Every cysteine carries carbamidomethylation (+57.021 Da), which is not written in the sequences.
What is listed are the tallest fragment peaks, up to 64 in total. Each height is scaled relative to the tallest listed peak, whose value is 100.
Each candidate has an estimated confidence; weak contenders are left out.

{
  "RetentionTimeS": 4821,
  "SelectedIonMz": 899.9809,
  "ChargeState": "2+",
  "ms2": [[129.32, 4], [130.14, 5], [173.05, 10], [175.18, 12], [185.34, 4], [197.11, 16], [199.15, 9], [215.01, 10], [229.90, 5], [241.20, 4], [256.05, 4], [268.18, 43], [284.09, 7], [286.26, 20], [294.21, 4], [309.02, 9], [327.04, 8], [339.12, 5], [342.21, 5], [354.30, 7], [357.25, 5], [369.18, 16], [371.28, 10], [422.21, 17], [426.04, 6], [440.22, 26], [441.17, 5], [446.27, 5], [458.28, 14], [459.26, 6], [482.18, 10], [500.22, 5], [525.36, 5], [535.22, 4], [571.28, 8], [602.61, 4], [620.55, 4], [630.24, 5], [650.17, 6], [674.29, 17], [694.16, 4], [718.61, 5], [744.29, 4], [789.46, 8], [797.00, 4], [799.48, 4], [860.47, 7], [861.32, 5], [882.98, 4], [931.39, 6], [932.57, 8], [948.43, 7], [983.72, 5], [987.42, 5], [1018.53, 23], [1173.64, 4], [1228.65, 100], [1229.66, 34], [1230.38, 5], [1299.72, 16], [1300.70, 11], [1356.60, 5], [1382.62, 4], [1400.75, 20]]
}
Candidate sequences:
#1 ITALTAPLSAADIDEAAR: 99%
Mods: none | Elemental formula: C77H131N21O28 | Precursor error: +0.0 ppm | Intensity explained: 56% | Bond coverage: 12 of 17 | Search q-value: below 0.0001 | Source protein: L-threonine dehydratase (ilvA, I7FDH8) | Location: 11-28 | Measured neutral mass: 1797.947 Da | Order not fixed by the main ion series: I1-T2, P7-L8, I13-D14, E15-A17
Fragment annotation: 175.18 -> y_1; 446.27 -> y_4; 674.29 -> y_6; 789.46 -> y_7; 860.47 -> y_8; 931.39 -> y_9; 1018.53 -> y_10; 1228.65 -> y_12; 1299.72 -> y_13; 1400.75 -> y_14; 215.01 -> b_2; 286.26 -> b_3; 500.22 -> b_5; 571.28 -> b_6; 197.11 -> b_2-H2O; 268.18 -> b_3-H2O; 371.28 -> a_4; 1229.66 -> y_12 isotope; 1300.70 -> y_13 isotope

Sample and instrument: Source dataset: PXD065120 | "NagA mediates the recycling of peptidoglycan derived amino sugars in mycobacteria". Source species: Mycolicibacterium smegmatis. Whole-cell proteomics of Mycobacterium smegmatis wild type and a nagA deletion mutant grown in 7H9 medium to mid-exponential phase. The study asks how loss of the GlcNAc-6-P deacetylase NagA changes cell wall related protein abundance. The digestion used trypsin. The peptides were measured on Orbitrap Fusion. Fragments were measured at unit resolution, so match them within 0.5 m/z.